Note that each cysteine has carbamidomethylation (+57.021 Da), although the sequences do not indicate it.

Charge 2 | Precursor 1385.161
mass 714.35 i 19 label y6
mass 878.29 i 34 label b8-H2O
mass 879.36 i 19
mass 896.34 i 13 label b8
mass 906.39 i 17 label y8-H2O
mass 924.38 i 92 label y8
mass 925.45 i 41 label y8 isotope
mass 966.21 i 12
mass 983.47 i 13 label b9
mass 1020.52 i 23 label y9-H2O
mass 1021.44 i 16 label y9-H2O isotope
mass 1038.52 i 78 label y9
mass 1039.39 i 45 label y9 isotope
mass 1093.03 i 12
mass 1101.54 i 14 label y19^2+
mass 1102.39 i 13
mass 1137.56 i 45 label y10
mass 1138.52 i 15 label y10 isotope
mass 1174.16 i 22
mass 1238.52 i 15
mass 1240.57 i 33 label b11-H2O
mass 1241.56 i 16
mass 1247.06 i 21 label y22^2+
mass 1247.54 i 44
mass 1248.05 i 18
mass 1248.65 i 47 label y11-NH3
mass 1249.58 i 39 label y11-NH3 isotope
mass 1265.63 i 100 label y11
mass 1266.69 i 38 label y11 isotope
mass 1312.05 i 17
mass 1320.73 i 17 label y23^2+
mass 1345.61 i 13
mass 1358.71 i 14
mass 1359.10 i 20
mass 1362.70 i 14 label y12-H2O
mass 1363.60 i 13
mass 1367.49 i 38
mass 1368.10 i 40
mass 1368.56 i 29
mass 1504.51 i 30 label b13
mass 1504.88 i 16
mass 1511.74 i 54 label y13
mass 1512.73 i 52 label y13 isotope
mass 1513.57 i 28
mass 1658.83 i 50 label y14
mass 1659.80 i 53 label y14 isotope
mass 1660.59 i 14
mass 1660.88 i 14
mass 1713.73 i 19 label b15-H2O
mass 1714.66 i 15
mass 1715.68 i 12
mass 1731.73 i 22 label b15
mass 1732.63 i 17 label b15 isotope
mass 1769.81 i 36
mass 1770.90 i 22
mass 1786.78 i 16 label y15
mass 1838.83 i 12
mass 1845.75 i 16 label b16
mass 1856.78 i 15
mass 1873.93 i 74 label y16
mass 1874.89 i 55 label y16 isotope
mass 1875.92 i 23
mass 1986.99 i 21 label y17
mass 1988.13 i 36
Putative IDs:
1. EFFGSSQLSQFMDQVNPLSEITHK (near certain, 99%)
Modifications: none; Calculated mass: 2768.3116 Da; Intensity explained: 68%; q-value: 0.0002; Observed mass: 2768.307 Da

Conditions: Sampled organism(s): Rhizobium cf. leguminosarum. Sample conditions: material: whole cell lysate; treatment: sulfoquinovose. Cleavage enzyme: trypsin. The mass spectrometer used was LTQ Orbitrap Elite, with CID as the fragmentation method. Fragments were measured at unit resolution, so match them within 0.5 m/z.